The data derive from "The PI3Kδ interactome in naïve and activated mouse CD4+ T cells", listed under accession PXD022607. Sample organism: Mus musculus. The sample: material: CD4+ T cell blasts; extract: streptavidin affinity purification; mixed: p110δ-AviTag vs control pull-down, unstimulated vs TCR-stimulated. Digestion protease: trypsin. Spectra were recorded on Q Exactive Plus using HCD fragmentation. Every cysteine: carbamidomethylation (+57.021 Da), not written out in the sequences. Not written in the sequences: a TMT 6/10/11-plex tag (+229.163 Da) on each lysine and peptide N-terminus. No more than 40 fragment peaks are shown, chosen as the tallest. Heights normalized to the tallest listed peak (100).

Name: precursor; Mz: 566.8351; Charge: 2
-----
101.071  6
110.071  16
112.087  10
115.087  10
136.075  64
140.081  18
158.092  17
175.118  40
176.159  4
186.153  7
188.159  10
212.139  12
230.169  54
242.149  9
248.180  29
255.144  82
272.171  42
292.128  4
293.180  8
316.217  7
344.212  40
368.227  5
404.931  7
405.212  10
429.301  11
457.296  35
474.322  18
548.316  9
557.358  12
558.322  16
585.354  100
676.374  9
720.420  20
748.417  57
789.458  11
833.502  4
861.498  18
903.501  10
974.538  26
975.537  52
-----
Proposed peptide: NLQYLPR
Probability correct: 99%
Mods: only the fixed ones
Precursor mass error: -4.1 ppm
Bond coverage: 6 of 6
Order taken from the database: none
Ion assignments:
-----
101.071  6 (imm(Q))
110.071  16 (?)
112.087  10 (imm(R-NH3))
115.087  10 (?)
136.075  64 (imm(Y))
140.081  18 (?)
158.092  17 (y1-NH3+)
175.118  40 (y1+)
176.159  4 (?)
186.153  7 (?)
188.159  10 (?)
212.139  12 (?)
230.169  54 (whole tag)
242.149  9 (int LQ)
248.180  29 (?)
255.144  82 (y2-NH3+)
272.171  42 (y2+)
292.128  4 (int QY)
293.180  8 (?)
316.217  7 (a1+)
344.212  40 (b1+)
368.227  5 (y3-NH3+)
404.931  7 (?)
405.212  10 (int LQY)
429.301  11 (a2+)
457.296  35 (b2+)
474.322  18 (?)
548.316  9 (y4+)
557.358  12 (a3+)
558.322  16 (prec-NH3++)
585.354  100 (b3+)
676.374  9 (y5+)
720.420  20 (a4+)
748.417  57 (b4+)
789.458  11 (y6+)
833.502  4 (a5+)
861.498  18 (b5+)
903.501  10 (?)
974.538  26 (?)
975.537  52 (?)
-----